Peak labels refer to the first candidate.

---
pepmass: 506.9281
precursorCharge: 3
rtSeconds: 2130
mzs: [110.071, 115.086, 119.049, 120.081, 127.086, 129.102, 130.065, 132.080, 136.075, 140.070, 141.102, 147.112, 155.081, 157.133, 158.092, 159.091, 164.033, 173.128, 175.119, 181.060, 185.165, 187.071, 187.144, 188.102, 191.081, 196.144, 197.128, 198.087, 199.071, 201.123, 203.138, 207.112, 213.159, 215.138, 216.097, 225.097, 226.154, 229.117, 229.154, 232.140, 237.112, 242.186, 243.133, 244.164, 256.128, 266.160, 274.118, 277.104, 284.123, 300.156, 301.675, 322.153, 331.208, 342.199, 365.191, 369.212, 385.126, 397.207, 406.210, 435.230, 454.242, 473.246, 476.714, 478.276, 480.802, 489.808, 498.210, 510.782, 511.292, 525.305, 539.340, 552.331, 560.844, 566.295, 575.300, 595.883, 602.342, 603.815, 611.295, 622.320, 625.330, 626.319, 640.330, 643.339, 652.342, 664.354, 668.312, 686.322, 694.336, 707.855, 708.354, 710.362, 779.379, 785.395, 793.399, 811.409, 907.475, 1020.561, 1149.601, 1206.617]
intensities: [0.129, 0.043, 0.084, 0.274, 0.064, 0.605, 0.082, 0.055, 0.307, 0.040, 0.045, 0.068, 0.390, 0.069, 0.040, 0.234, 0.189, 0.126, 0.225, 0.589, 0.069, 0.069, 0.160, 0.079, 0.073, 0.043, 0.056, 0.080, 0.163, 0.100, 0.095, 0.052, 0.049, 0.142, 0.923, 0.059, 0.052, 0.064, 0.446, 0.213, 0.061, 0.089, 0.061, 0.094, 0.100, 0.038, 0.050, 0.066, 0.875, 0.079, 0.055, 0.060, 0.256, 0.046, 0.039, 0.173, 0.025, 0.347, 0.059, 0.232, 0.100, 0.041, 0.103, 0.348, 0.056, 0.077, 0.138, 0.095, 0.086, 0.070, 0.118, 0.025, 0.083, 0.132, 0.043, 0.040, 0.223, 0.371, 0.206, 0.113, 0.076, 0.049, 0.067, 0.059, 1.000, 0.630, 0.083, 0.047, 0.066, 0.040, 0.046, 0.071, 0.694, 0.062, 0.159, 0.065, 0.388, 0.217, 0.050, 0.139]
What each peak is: 175.12 [y1 +R], 232.14 [y2 +G], 331.21 [y3 +V], 478.28 [y4 +F], 664.35 [y5 +W], 779.38 [y6 +D], 907.48 [y7 +K], 454.24 [y7++], 1020.56 [y8 +L], 510.78 [y8++], 1149.60 [y9 +E], 575.30 [y9++], 1206.62 [y10 +G], 603.82 [y10++], 652.34 [y11++ +P], 435.23 [y11+++], 216.10 [b2 +SQ], 158.09 [y1-NH3], 566.30 [y9-H2O++], 643.34 [y11-H2O++], 707.86 [y12-NH3++], 198.09 [b2-H2O], 199.07 [b2-NH3], 188.10 [a2], 127.09 [internal PG-CO], 155.08 [internal PG], 187.07 [internal GE], 215.14 [internal EL-CO], 242.19 [internal LK], 243.13 [internal EL], 284.12 [internal PGE], 300.16 [internal GEL], 397.21 [internal PGEL], 640.33 [internal PGELKD], 120.08 [immonium F], 159.09 [immonium W], 708.35 [y12-NH3++ isotope]
Putative peptide: SQPGELKDWFVGR
Match probability: 0.99
Not ruled out: none
Formula: C69H103N19O20
Precursor error: -0.1 ppm
Intensity explained: 58%
Neutral mass: 1517.762 Da

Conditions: The specimen is from Homo sapiens. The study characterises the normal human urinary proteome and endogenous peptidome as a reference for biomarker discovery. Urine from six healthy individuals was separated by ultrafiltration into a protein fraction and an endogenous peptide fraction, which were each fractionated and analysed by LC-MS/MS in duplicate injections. Conditions of this sample: material: urine; clinical group: healthy; extract: protein fraction (ultrafiltration retentate, digested); fraction: fraction 6; method: LC-MS/MS, Q Exactive. Peptide fragmentation: HCD.